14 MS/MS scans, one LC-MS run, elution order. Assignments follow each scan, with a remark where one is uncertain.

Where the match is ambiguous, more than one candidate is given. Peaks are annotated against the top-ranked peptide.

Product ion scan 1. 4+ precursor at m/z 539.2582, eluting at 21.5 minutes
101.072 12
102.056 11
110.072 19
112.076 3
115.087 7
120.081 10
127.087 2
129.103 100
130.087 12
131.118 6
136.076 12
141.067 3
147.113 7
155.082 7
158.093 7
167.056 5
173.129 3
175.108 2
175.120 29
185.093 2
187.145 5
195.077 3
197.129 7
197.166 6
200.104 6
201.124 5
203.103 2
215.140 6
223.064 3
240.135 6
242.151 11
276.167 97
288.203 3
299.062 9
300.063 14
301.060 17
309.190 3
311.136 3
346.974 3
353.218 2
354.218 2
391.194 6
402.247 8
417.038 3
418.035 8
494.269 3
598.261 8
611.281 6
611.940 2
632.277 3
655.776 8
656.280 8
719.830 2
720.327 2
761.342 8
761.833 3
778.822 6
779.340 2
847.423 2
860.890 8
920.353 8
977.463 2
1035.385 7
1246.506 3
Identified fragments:
175.120,y1
276.167,y2
391.194,y3
598.261,y9 2+
655.776,y10 2+
719.830,y11 2+
158.093,y1-NH3
353.218,b3-NH3
101.072,imm Q
102.056,imm E
656.280,y10 2+ isotope
720.327,y11 2+ isotope
Peptide candidates:
* KLQAQM[Oxidation]KDC[Carbamidomethyl]MRELDDTR, 0.90
Error: +0.4 ppm | Protein match: Myosin-9 (MYH9, P35579)

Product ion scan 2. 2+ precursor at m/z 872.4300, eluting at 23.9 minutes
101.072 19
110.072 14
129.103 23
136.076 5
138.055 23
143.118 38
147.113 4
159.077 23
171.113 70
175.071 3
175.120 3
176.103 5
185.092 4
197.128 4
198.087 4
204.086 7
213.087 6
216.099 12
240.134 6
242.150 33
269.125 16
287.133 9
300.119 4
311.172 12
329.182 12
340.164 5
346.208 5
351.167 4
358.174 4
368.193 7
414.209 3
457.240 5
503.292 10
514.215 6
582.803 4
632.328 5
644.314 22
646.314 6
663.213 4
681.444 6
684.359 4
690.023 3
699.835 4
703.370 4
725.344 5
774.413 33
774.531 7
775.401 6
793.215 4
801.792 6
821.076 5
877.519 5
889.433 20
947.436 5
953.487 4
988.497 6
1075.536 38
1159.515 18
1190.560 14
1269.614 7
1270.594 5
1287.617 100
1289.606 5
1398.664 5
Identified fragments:
147.113,y1
503.292,y4
632.328,y5
703.370,y6
774.413,y7
889.433,y8
988.497,y9
1075.536,y10
1190.560,y11
1287.617,y12
644.314,y12 2+
171.113,b2
242.150,b3
329.182,b4
457.240,b5
129.103,y1-H2O
1269.614,y12-H2O
1270.594,y12-NH3
1398.664,y13-NH3
699.835,y13-NH3 2+
311.172,b4-H2O
143.118,a2
159.077,int. AS
185.092,int. PD-CO
198.087,int. SQ-H2O
213.087,int. PD
216.099,int. SQ
269.125,int. ASQ-H2O
287.133,int. ASQ
300.119,int. PDS
514.215,int. PDSVD
101.072,imm Q
Peptide candidates:
* AVASQPDSVDAAERAEK, 0.99
Error: +1.1 ppm | Protein match: 4'-phosphopantetheine phosphatase (PANK4, Q9NVE7)

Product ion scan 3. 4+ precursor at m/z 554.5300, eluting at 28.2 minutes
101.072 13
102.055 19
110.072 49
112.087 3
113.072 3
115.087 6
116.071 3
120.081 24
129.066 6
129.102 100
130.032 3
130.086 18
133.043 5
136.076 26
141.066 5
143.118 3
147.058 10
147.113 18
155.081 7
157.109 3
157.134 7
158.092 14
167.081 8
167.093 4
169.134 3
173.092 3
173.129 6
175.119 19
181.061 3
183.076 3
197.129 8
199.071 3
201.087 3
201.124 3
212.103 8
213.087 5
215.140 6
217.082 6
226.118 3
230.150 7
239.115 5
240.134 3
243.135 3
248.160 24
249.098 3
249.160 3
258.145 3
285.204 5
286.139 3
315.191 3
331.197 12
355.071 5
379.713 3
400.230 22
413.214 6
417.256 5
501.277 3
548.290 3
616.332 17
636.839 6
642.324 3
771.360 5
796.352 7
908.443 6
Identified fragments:
147.113,y1
248.160,y2
796.352,y7
908.443,y15 2+
285.204,b2
400.230,b3
501.277,b4
315.191,b5 2+
379.713,b6 2+
636.839,b10 2+
129.102,y1-H2O
130.086,y1-NH3
230.150,y2-H2O
116.071,y2-NH3 2+
173.092,y3-H2O 2+
102.055,imm E
110.072,imm H
112.087,imm R-NH3
120.081,imm F
133.043,imm C(cam)
136.076,imm Y
Peptide candidates:
* RKDTKEIYTHFTC[Carbamidomethyl]ATDTK, 0.90
Error: +7.7 ppm

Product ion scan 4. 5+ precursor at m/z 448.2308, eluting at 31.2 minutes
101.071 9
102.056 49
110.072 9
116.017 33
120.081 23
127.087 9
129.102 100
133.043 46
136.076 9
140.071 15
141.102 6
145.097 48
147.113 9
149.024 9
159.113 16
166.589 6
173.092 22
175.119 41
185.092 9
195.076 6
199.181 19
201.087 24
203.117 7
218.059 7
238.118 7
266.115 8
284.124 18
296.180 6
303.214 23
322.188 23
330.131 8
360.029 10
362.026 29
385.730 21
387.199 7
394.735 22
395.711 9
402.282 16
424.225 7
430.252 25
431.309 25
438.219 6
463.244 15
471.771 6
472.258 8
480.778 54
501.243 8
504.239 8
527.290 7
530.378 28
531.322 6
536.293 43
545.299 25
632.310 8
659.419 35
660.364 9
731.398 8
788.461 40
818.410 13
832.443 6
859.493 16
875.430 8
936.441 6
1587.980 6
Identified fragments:
147.113,y1
303.214,y2
431.309,y3
530.378,y4
659.419,y5
788.461,y6
394.735,y6 2+
859.493,y7
430.252,y7 2+
480.778,y8 2+
545.299,y9 2+
129.102,b2 2+
632.310,b5
818.410,b7
875.430,b8
438.219,b8 2+
385.730,y6-H2O 2+
471.771,y8-H2O 2+
536.293,y9-H2O 2+
145.097,int. TA-CO
173.092,int. TA
201.087,int. AE
218.059,int. GC[Carbamidomethyl]
330.131,int. AEE
102.056,imm E
133.043,imm C(cam)
Peptide candidates:
* KKMEDSVGC[Carbamidomethyl]LETAEEVKRK, 0.99
Error: -0.7 ppm | Protein match: Myosin-9 (MYH9, P35579)

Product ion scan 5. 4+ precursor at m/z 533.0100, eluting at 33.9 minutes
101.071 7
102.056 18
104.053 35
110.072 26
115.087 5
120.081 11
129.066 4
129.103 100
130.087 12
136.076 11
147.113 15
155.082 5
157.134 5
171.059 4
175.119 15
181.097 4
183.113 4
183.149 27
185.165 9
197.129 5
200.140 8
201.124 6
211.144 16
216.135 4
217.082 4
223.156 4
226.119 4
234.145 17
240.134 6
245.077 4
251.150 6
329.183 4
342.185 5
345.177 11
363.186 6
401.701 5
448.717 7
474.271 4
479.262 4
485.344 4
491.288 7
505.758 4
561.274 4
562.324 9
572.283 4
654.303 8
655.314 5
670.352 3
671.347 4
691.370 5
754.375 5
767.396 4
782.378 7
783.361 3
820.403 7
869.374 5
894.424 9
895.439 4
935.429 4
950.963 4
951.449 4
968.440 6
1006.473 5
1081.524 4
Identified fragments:
147.113,y1
234.145,y2
363.186,y3
491.288,y4
562.324,y5
691.370,y6
820.403,y7
935.429,y8
1006.473,y9
894.424,y16 2+
950.963,y17 2+
342.185,b3
655.314,b12 2+
129.103,y1-H2O
130.087,y1-NH3
216.135,y2-H2O
345.177,y3-H2O
401.701,y7-H2O 2+
329.183,int. EAK
101.071,imm Q
102.056,imm E
104.053,imm M
Peptide candidates:
* MPLVERDGPQADEEAKESK, 0.99
Error: +0.1 ppm | Protein match: AP-1 complex subunit gamma-like 2 (AP1G2, O75843)

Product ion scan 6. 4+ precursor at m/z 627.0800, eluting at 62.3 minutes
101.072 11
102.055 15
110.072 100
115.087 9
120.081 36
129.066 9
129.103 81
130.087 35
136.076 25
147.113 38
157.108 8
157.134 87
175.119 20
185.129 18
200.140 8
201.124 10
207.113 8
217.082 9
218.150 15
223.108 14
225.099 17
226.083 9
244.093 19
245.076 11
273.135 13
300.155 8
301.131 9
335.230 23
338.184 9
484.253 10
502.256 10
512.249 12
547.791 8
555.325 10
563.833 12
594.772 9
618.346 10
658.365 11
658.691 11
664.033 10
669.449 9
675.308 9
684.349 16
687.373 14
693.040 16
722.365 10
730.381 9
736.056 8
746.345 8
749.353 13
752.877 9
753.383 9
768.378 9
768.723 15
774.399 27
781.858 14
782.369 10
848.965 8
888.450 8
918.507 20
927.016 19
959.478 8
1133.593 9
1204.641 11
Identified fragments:
175.119,y1
669.449,y5
335.230,y5 2+
563.833,y8 2+
927.016,y14 2+
618.346,y14 3+
664.033,y15 3+
693.040,y16 3+
736.056,y17 3+
774.399,y18 3+
185.129,b2
300.155,b3
157.108,y1-H2O
555.325,y8-NH3 2+
918.507,y14-NH3 2+
157.134,a2
101.072,imm Q
102.055,imm E
110.072,imm H
Peptide candidates:
* ALDESHNQNLKEWRDKLRPR, 0.90
Error: -3.5 ppm | Protein match: Serine/threonine-protein kinase 10 (STK10, O94804)
Probable co-eluting peptide: SSSLHYAAC[Carbamidomethyl]FGRPQVAK (3+), giving y1 147.113, y2 218.150, b5 512.249, b6 675.308, b7 746.345, y10 1133.593

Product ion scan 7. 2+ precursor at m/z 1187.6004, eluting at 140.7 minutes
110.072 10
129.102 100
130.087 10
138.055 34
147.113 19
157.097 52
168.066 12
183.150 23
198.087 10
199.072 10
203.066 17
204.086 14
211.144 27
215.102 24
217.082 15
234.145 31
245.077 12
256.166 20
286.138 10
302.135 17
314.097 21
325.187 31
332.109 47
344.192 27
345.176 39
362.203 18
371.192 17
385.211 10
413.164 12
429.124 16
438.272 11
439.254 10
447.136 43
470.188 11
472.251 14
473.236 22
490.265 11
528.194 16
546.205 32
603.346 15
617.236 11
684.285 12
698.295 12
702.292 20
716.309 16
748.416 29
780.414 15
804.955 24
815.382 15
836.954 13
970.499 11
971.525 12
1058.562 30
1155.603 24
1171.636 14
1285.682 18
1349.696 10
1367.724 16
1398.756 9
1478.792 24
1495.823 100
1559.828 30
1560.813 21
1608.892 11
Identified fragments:
147.113,y1
234.145,y2
362.203,y3
490.265,y4
603.346,y5
1559.828,y13
780.414,y13 2+
836.954,y14 2+
157.097,b2
256.166,b3
371.192,b4
702.292,b7
815.382,b8
130.087,y1-NH3
344.192,y3-H2O
345.176,y3-NH3
472.251,y4-H2O
473.236,y4-NH3
971.525,y8-CH4SO
1058.562,y9-CH4SO
1171.636,y10-CH4SO
1285.682,y11-CH4SO
1495.823,y13-CH4SO
748.416,y13-CH4SO 2+
804.955,y14-CH4SO 2+
684.285,b7-H2O
129.102,a2
1155.603,parent-CH4SO 2+
302.135,int. VDS
314.097,int. DSE-H2O
325.187,int. PLN
332.109,int. DSE
438.272,int. LPLN
439.254,int. DLPL
447.136,int. DSED
Peptide candidates:
* GVVDSEDLPLNISREM[Oxidation]LQQSK, 0.99
Error: +0.7 ppm

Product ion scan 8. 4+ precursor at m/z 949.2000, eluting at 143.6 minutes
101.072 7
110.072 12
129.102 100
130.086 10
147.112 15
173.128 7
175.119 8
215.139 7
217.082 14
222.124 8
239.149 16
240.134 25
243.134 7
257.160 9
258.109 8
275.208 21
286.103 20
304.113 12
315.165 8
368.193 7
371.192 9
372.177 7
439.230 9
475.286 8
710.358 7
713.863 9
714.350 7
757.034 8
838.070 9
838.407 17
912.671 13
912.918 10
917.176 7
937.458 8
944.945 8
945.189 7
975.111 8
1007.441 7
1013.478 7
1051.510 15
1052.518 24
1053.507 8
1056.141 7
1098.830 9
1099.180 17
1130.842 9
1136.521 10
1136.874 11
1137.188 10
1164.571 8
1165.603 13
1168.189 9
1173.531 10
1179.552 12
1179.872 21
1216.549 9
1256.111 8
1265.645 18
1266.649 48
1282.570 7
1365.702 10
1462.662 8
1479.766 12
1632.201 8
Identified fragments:
147.112,y1
275.208,y2
475.286,y4
713.863,y11 2+
757.034,y18 3+
1256.111,y20 2+
975.111,y23 3+
1098.830,y26 3+
1179.552,y28 3+
257.160,b2
1282.570,b10
1173.531,b28 3+
129.102,y1-H2O
130.086,y1-NH3
239.149,b2-H2O
240.134,b2-NH3
368.193,b3-H2O
371.192,int. QEL
372.177,int. ELE
101.072,imm Q
110.072,imm H
Peptide candidates:
* KQELEEIC[Carbamidomethyl]HDLEARVEEEEERC[Carbamidomethyl]QHLQAEKK via the M+1 peak, 0.30
* KQELEEIC[Carbamidomethyl]HDLEARVEEEEERC[Carbamidomethyl]Q[Deamidated]HLQAEKK, 0.30
* KQELEEIC[Carbamidomethyl]HDLEARVEEEEERC[Carbamidomethyl]QHLQ[Deamidated]AEKK, 0.30
Protein match: Myosin-9 (MYH9, P35579)

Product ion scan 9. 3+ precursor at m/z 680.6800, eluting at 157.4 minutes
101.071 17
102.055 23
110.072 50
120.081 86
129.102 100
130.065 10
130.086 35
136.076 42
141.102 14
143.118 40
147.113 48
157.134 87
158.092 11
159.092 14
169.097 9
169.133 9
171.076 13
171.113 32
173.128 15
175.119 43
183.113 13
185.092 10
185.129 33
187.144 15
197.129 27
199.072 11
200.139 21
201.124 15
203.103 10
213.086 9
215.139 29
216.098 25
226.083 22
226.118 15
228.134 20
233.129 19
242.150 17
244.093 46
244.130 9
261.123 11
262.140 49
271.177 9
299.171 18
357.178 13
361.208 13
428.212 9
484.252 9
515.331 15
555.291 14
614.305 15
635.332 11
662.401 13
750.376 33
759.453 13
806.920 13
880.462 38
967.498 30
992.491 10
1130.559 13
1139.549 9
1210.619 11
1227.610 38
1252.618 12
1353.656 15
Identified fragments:
147.113,y1
262.140,y2
361.208,y3
635.332,y12 2+
750.376,y14 2+
806.920,y15 2+
185.129,b2
299.171,b3
428.212,b4
129.102,y1-H2O
130.086,y1-NH3
244.130,y2-H2O
157.134,a2
271.177,a3
357.178,int. LNE
102.055,imm E
120.081,imm F
Peptide candidates:
* ALNEITESGRIGFGSFVDK, 0.90
Error: -7.0 ppm | Protein match: Integrin beta-2 (ITGB2, P05107)

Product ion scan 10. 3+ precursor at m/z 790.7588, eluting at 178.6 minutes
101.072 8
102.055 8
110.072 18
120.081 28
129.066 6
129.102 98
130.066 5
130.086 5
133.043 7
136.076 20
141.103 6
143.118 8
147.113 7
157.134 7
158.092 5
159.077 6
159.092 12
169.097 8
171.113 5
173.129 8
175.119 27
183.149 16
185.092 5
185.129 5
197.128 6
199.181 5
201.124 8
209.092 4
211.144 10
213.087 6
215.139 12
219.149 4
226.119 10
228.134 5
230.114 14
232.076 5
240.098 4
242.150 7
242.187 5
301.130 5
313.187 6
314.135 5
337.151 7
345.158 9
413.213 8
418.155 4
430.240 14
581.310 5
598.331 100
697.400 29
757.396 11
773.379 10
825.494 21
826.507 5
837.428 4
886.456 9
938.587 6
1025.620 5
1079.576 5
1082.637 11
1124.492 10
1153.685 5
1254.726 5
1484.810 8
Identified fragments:
175.119,y1
430.240,y4
598.331,y6
697.400,y7
825.494,y8
938.587,y9
1025.620,y10
1082.637,y11
1153.685,y12
1254.726,y13
1484.810,y15
773.379,b6
886.456,b7
837.428,b15 2+
158.092,y1-NH3
413.213,y4-NH3
581.310,y6-NH3
226.119,b2-NH3
230.114,int. TAG
345.158,int. C[Carbamidomethyl]AL
418.155,int. WC[Carbamidomethyl]A
102.055,imm E
133.043,imm C(cam)
159.092,imm W
Peptide candidates:
* KNWC[Carbamidomethyl]ALITETAGSLKVPAPASR, 0.99
Error: +0.9 ppm | Protein match: Rho guanine nucleotide exchange factor 1 (ARHGEF1, Q92888)

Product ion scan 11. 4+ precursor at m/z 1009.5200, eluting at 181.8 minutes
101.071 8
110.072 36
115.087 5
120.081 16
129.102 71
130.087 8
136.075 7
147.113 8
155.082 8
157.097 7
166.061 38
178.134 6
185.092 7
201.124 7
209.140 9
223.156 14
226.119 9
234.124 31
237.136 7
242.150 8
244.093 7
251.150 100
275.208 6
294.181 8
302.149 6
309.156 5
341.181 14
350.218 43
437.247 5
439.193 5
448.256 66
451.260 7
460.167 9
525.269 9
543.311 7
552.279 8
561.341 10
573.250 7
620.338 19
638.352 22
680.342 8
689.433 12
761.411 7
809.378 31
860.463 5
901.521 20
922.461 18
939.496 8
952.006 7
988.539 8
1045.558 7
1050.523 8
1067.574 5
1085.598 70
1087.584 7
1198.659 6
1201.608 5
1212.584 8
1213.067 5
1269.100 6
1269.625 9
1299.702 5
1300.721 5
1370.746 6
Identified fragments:
147.113,y1
294.181,y2
448.256,y4
561.341,y5
689.433,y6
901.521,y8
451.260,y8 2+
988.539,y9
1085.598,y10
543.311,y10 2+
251.150,b2
350.218,b3
437.247,b4
552.279,b5
680.342,b6
809.378,b7
922.461,b8
1050.523,b9
1212.584,b22 2+
1269.100,b23 2+
129.102,y1-H2O
130.087,y1-NH3
1067.574,y10-H2O
223.156,a2
155.082,int. PG
157.097,int. PS-CO
185.092,int. PS
209.140,int. HV-CO
237.136,int. HV
242.150,int. LQ
244.093,int. DQ
302.149,int. PGF
341.181,int. PDK
439.193,int. HVSD
460.167,int. SDQE
525.269,int. PSPDK
638.352,int. PSPDKL
101.071,imm Q
110.072,imm H
120.081,imm F
Peptide candidates:
* IHVSDQELQSANASVDDSRLEELKATLPSPDKLPGFK, 0.99
Error: -2.2 ppm | Protein match: Ubiquitin-like modifier-activating enzyme 1 (UBA1, P22314)

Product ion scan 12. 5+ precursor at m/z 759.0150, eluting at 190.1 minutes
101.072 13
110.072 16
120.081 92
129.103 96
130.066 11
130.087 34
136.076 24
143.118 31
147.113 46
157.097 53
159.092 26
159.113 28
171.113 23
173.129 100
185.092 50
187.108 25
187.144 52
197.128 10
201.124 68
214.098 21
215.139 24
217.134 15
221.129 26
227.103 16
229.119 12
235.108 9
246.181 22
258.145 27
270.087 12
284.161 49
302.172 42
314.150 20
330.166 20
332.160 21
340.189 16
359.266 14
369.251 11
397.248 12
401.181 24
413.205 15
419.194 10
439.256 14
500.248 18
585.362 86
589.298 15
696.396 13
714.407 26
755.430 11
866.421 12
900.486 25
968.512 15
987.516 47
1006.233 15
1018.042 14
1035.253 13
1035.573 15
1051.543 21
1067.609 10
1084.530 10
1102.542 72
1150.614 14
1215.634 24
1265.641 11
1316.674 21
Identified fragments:
147.113,y1
246.181,y2
866.421,y7
1051.543,y9
1150.614,y10
1265.641,y11
968.512,y18 2+
1018.042,y19 2+
1006.233,y28 3+
185.092,b2
332.160,b3
419.194,b4
589.298,b6
129.103,y1-H2O
130.087,y1-NH3
314.150,b3-H2O
401.181,b4-H2O
500.248,b5-H2O
157.097,a2
258.145,int. SVA
284.161,int. VSP
413.205,int. PSLD
101.072,imm Q
120.081,imm F
Peptide candidates:
* SPFSVAVSPSLDLSKIKVSGLGEKVDVGKDQEFTVK, 0.90
Error: -0.5 ppm | Protein match: Filamin-A (FLNA, P21333)

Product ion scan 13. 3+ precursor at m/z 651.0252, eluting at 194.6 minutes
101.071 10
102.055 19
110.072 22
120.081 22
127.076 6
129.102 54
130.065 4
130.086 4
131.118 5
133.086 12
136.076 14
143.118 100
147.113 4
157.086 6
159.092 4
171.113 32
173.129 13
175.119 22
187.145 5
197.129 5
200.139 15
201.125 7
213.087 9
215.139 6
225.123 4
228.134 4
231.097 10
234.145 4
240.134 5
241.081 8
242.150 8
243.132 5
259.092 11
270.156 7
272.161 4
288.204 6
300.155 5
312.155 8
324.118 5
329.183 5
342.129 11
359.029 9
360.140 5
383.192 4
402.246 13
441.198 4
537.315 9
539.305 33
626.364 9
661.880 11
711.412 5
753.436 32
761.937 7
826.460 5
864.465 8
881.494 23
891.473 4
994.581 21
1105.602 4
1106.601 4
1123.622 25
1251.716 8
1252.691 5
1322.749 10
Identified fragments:
175.119,y1
288.204,y2
402.246,y3
539.305,y4
270.156,y4 2+
753.436,y6
881.494,y7
994.581,y8
1123.622,y9
1251.716,y10
626.364,y10 2+
1322.749,y11
661.880,y11 2+
711.412,y12 2+
761.937,y13 2+
826.460,y14 2+
171.113,b2
300.155,b3
864.465,y7-NH3
1105.602,y9-H2O
1106.601,y9-NH3
143.118,a2
272.161,a3
173.129,int. TV-CO
187.145,int. TL-CO
197.129,int. TL-H2O
200.139,int. AK
201.125,int. TV
213.087,int. ET-H2O
215.139,int. TL
225.123,int. LE-H2O
228.134,int. NL
231.097,int. ET
241.081,int. EE-H2O
242.150,int. LQ
243.132,int. LE
259.092,int. EE
329.183,int. AKE
342.129,int. EET-H2O
360.140,int. EET
101.071,imm Q
102.055,imm E
110.072,imm H
Peptide candidates:
* GLEETVAKELQTLHNLR, 0.99
Error: +0.2 ppm | Protein match: Kinesin-1 heavy chain (KIF5B, P33176)

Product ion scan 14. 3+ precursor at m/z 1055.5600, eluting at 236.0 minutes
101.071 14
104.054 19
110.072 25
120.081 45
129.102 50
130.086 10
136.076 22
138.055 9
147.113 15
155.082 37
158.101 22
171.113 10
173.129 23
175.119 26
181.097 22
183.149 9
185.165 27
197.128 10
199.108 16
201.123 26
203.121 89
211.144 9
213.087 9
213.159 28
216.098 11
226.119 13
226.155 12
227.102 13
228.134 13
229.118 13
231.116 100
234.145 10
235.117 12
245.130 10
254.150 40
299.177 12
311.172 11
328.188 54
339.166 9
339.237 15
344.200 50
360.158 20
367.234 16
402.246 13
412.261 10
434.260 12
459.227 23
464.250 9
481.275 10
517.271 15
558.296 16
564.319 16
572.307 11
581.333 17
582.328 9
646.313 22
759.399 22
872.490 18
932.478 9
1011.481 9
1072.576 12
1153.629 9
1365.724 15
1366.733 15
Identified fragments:
147.113,y1
234.145,y2
434.260,y4
581.333,y5
1365.724,y12
231.116,b2
344.200,b3
558.296,b5
129.102,y1-H2O
130.086,y1-NH3
203.121,a2
254.150,int. PGV
328.188,int. LVD
367.234,int. LPGV
481.275,int. PGVIN
582.328,int. PGVINT
104.054,imm M
120.081,imm F
1366.733,y12 isotope
Peptide candidates:
* MVLVDLPGVINTVTSGMAPDTKETIFSISK via the M+1 peak, 0.90
Protein match: Dynamin-like GTPase OPA1, mitochondrial (OPA1, O60313)

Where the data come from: The sample is from Homo sapiens. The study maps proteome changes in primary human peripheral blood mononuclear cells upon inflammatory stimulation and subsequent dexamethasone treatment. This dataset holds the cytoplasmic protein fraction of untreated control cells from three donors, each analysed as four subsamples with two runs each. Recorded for this sample: material: peripheral blood mononuclear cells; treatment: untreated control; extract: cytoplasmic proteins; method: LC-MS/MS, Q Exactive. The digest was prepared with trypsin. Frag. method: HCD.